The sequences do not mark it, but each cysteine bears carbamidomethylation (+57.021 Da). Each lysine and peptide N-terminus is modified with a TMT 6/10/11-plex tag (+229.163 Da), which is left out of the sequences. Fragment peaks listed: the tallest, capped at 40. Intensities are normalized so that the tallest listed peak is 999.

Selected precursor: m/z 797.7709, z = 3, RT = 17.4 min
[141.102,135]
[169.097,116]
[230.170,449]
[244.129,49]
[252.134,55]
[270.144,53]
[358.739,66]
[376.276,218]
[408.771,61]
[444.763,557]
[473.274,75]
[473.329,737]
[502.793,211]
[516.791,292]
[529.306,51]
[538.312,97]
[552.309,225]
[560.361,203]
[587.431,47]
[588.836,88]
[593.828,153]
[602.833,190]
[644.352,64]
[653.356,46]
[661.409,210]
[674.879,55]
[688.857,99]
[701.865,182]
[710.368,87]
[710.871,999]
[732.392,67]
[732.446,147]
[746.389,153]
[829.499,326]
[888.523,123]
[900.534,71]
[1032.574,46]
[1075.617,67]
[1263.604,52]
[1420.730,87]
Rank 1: KEGDGSATTDAAPATSPK
ID confidence: high
Next best: n/a
Modified residues: only the fixed ones | Chemical formula: C93[13C]12H174N23[15N]3O36 | Calculated mass: 2390.2898 Da | Backbone bonds with an ion: 16 of 17 | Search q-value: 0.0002 | Taxon: Rattus norvegicus | Measured neutral mass: 2390.291 Da
What each peak is: 710.871 b(10)++ | 473.329 y(2)+ | 444.763 b(4)++ | 230.170 whole tag | 829.499 y(6)+ | 516.791 b(6)++ | 552.309 b(7)++ | 376.276 y(1)+ | 661.409 y(4)+ | 560.361 y(3)+ | 602.833 b(8)++ | 701.865 b(10)-H2O++ | 593.828 b(8)-H2O++ | 746.389 b(11)++ | 732.446 y(5)+ | 141.102 internal-AP-CO | 888.523 b(4)+ | 169.097 internal-AP | 1420.730 b(10)+ | 473.274 b(5)++ | 900.534 y(7)+ | 358.739 b(2)++ | 644.352 b(9)-H2O++ | 252.134 internal-PAT-H2O | 270.144 internal-PAT | 587.431 b(1)+ | 1032.574 b(6)+ | 653.356 b(9)++

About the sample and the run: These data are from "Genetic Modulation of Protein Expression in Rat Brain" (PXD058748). The sample originates from Rattus norvegicus. Recorded for this sample: material: whole brain. Digestion of the proteins employed trypsin. For these measurements the instrument was Orbitrap Fusion and fragmentation was done by HCD.